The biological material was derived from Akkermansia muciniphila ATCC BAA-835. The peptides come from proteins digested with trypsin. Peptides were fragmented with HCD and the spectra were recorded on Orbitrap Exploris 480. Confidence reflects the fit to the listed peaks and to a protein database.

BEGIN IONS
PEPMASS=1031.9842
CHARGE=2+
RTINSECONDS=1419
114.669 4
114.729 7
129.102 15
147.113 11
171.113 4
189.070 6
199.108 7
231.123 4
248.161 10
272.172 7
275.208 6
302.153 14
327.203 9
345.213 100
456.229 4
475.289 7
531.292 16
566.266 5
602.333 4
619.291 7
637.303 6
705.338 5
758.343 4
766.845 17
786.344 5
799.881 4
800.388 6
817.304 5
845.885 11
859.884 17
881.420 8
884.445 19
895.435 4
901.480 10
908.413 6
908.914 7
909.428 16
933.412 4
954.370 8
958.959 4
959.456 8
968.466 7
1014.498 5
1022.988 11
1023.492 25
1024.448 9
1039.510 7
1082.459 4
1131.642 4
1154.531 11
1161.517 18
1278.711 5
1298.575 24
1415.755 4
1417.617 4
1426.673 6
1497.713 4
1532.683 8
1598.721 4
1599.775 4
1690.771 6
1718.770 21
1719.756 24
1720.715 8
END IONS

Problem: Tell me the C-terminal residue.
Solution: K (lysine).

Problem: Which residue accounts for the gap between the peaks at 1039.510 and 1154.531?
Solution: Difference 115.021, in line with aspartate (D) (residue mass 115.027).

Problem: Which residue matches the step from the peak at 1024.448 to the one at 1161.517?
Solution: Taking the difference yields 137.069, in agreement with histidine (H), residue mass 137.059.

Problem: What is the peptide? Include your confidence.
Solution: GMIYTAKHHDGFCAWPTK
Conf.: 99%
Other possibilities: nothing close

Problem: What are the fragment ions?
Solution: y1-H2O 129.102; y1 147.113; int PT-CO 171.113; b2 189.070; int PT 199.108; y2 248.161; b3 302.153; y3-H2O 327.203; y3 345.213; y4 531.292; b5 566.266; y5 602.333; b6-H2O 619.291; b6 637.303; y6 705.338; b14²⁺ 766.845; y14²⁺ 799.881; y14²⁺ iso1 800.388; b15²⁺ 859.884; y15²⁺ 881.420; b8-H2O 884.445; b16²⁺ 908.413; b16²⁺ iso1 908.914; y8 909.428; precursor-H2O²⁺ 1022.988; precursor-H2O²⁺ iso1 1023.492; y9 1024.448; b9 1039.510; b10 1154.531; y10 1161.517; y11 1298.575; y12 1426.673; y13 1497.713; b14 1532.683; a15 1690.771; b15 1718.770

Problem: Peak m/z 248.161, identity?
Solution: The peak at m/z 248.161 is y2: the last 2 residues (TK), charge 1+.